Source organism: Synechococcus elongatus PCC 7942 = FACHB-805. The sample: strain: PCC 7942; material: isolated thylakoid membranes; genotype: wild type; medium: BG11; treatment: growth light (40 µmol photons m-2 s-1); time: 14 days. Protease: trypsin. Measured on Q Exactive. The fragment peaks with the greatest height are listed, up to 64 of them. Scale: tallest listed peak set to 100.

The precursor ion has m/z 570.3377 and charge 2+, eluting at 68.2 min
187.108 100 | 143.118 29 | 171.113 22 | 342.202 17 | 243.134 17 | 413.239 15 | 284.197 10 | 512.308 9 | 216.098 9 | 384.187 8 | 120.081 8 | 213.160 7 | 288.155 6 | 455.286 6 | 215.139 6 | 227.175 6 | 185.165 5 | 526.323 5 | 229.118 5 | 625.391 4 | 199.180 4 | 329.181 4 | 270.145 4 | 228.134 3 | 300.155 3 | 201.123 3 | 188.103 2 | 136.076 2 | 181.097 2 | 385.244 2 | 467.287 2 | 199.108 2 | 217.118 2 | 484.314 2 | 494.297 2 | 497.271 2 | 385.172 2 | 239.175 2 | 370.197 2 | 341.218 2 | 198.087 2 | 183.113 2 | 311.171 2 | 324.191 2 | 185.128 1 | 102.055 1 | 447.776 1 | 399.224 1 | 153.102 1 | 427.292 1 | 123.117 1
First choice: AVLEVLINTPA, confident
Modifications: none
Chemical formula: C52H90N12O16
Theoretical neutral mass: 1138.6598 Da
Error: +0.9 ppm
Matched intensity: 91%
Cleavages seen: 7 of 10
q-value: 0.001
From protein: Twitching motility protein (Synpcc7942_0847, Q31PZ1)
Observed mass: 1138.661 Da
Order not fixed by the main ion series: A1-V2, I7-N8, P10-A11
Peak identities: 102.06 is immonium E; 143.12 is a2; 153.10 is b2-H2O; 171.11 is b2; 181.10 is int(TP-H2O); 185.17 is int(VL-CO); 187.11 is y2; 188.10 is int(NT-CO); 198.09 is int(NT-H2O); 199.11 is int(TP); 199.18 is int(LI-CO); 201.12 is int(EV-CO); 213.16 is int(VL); 215.14 is int(LE-CO); 216.10 is int(NT); 227.18 is int(LI); 228.13 is int(IN); 229.12 is int(EV); 243.13 is int(LE); 270.15 is y3-H2O; 284.20 is b3; 288.16 is y3; 311.17 is int(INT-H2O); 324.19 is int(VLE-H2O); 329.18 is int(INT); 341.22 is int(LIN); 342.20 is int(VLE); 384.19 is y4-H2O; 385.17 is y4-NH3; 385.24 is a4; 413.24 is b4; 455.29 is int(LEVL); 484.31 is a5; 494.30 is b5-H2O; 497.27 is y5-H2O; 512.31 is b5; 625.39 is b6